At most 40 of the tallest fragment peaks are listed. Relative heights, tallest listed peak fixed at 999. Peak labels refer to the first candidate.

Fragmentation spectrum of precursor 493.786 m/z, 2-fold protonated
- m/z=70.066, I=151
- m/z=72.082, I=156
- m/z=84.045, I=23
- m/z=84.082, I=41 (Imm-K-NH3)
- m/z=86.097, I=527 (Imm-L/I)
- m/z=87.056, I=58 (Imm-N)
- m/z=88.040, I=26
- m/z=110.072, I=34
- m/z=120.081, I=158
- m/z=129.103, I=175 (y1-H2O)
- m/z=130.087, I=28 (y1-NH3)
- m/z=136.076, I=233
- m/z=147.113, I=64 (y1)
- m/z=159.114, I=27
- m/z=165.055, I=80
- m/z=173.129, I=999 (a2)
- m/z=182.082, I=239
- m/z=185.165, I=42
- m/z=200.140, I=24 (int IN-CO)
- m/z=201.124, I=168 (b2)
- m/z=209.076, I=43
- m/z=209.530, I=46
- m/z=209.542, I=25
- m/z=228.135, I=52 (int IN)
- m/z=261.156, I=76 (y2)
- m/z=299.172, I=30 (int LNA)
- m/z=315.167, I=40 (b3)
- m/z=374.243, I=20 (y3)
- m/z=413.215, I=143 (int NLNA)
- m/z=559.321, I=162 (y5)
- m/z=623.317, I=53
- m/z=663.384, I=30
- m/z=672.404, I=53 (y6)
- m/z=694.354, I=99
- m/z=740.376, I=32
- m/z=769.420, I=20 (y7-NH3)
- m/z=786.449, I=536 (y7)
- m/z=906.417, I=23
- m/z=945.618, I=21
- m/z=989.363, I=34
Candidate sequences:
- SINLNAINK	secure, 99%
PTMs: none
Formula: C42H75N13O14
Theoretical neutral mass: 985.5556 Da
Matched intensity: 67%
Bond coverage: 6 of 8
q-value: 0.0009
Protein: Fructose-bisphosphate aldolase A (ALDOA, P04075)
Protein positions: 281-289
Organism: Homo sapiens
Measured neutral mass: 985.557 Da
Order not fixed by the main ion series: S1-I2, N5-A6

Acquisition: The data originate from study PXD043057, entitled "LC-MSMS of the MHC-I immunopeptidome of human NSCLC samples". Sample organism: Homo sapiens. Experimental condition: material: lung tumor tissue; clinical group: non-small cell lung carcinoma; extract: MHC class I immunoprecipitation (W6/32), eluted peptides. There was no protease digestion in this experiment. Mass spectrometer: orbitrap.